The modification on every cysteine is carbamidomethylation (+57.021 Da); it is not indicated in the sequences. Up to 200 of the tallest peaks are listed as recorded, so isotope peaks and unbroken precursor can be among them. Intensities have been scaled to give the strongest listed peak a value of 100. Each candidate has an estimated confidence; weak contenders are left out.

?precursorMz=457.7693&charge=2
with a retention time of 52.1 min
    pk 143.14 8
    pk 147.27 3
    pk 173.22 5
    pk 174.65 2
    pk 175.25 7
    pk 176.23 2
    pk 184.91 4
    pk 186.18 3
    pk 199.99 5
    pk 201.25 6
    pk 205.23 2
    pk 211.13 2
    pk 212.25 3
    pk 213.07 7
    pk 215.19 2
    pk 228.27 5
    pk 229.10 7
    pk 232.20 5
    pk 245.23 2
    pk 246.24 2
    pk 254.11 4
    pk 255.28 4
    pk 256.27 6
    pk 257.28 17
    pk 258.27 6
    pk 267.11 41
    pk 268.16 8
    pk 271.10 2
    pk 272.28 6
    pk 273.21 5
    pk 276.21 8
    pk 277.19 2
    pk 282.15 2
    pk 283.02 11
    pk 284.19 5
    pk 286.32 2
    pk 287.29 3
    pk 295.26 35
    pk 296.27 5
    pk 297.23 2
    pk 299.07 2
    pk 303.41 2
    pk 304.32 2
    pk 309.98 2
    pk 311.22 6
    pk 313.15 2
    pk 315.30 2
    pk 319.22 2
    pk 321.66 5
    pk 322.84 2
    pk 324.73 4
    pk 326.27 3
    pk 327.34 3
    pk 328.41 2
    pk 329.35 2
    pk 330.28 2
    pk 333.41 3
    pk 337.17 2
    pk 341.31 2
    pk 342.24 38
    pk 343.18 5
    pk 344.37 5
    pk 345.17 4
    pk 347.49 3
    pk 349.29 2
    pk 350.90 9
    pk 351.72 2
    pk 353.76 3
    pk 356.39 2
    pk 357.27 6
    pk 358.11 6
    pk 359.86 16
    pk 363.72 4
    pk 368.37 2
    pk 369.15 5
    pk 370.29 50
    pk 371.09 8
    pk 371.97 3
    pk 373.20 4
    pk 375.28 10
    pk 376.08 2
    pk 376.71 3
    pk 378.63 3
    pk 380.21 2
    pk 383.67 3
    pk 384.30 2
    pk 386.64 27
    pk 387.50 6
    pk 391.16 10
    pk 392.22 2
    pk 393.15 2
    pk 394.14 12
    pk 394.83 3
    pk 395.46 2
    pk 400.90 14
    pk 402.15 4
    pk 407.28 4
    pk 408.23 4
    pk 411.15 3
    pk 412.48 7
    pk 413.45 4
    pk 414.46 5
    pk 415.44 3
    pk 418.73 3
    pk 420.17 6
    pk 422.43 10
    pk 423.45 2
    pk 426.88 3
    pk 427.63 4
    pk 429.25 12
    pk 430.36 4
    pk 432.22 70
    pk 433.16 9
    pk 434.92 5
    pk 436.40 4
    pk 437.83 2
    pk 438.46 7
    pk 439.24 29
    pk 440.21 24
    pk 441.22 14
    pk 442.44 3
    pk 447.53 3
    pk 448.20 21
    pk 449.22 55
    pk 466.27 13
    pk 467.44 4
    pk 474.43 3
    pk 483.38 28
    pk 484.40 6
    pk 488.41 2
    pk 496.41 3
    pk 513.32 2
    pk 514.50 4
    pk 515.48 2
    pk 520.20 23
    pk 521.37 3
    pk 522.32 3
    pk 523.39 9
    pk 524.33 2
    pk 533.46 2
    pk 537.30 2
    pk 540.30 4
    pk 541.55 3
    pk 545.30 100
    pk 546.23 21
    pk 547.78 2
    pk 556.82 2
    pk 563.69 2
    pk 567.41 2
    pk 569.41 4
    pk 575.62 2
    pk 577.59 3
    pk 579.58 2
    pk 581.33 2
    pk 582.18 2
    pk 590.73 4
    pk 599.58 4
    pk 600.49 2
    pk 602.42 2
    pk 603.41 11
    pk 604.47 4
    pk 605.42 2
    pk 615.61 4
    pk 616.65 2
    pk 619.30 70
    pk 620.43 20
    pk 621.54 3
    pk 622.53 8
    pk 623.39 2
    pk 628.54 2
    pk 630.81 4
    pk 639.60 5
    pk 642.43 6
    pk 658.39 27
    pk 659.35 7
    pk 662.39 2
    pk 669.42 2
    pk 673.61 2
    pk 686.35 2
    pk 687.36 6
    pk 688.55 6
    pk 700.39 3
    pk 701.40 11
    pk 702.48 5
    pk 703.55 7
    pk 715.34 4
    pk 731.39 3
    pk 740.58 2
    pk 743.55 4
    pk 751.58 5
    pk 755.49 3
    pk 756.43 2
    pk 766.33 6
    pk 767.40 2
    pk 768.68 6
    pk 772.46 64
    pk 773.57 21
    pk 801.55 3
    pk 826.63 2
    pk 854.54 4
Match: AANILGVEK
Probability: 99%
Calculated mass: 913.5233 Da
Precursor mass error: +0.8 ppm
Backbone bonds with an ion: 7 of 8
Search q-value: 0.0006
Protein: Outer membrane protein P1 (MXAN_7040, Q1CWS0)
Residues: 51-59
Species: Myxococcus xanthus
Observed mass: 913.524 Da
Termini: one end was not made by the enzyme
Order taken from the database: E8-K9
Matched peaks:
276.21 → y2 +EK
375.28 → y3 +V
432.22 → y4 +G
545.30 → y5 +L
658.39 → y6 +I
772.46 → y7 +N
386.64 → y7(2+)
422.43 → y8(2+) +A
143.14 → b2 +AA
370.29 → b4 +NI
483.38 → b5 +L
540.30 → b6 +G
466.27 → b5-NH3
229.10 → a3
449.22 → precursor-H2O(2+)
376.08 → y3 13C
433.16 → y4 13C
467.44 → b5-NH3 13C
484.40 → b5 13C
546.23 → y5 13C
659.35 → y6 13C
773.57 → y7 13C

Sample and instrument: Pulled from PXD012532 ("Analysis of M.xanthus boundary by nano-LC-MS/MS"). Source species: Myxococcus xanthus DK 1622. Proteomics of Myxococcus xanthus colony boundaries formed between wild-type DK1622 and the incompatible immunity mutant ΔMXAN_0049 on agar plates. Cells from the boundary zone are compared with cells from non-boundary interaction zones (DK1622 against DK1622 and ΔMXAN_0049 against ΔMXAN_0049), with three biological replicates each. The peptides come from proteins digested with trypsin. Spectra from LTQ Orbitrap Velos, fragmentation method CID. MS2 resolution: low (0.5 m/z tolerance).